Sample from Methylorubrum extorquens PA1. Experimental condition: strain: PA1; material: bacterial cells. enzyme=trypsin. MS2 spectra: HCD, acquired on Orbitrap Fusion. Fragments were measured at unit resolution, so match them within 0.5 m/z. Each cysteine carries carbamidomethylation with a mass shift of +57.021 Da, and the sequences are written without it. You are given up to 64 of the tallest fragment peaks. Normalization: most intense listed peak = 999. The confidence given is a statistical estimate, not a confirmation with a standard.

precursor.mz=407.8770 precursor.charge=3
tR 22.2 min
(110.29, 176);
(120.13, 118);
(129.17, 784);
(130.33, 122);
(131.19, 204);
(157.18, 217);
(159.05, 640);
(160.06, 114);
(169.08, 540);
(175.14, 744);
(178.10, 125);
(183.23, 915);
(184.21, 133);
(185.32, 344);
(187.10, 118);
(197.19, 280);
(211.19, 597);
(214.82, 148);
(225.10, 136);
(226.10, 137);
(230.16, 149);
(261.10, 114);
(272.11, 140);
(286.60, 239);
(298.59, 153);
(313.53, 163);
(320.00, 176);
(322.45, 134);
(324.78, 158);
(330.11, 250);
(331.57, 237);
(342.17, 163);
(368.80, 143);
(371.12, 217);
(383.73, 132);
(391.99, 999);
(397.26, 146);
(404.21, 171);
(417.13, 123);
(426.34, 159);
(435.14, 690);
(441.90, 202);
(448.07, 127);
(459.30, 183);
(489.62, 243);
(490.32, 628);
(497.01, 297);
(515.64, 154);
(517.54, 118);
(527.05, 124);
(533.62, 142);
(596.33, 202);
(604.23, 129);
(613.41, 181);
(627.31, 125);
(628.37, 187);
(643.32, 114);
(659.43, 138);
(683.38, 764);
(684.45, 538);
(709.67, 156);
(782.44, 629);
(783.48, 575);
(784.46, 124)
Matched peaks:
| m/z | ion |
|---|---|
| 157.18 | y1-H2O |
| 159.05 | b2 |
| 175.14 | y1 |
| 230.16 | b3 |
| 342.17 | y6^2 |
| 391.99 | y7^2 |
| 497.01 | y9^2 |
| 596.33 | b7 |
| 683.38 | y6 |
| 782.44 | y7 |
Proposed sequence: TGAPIVGCGPHR
Conf.: 99%
Modifications: only the fixed ones; Theoretical neutral mass: 1220.6084 Da; Measured neutral mass: 1220.609 Da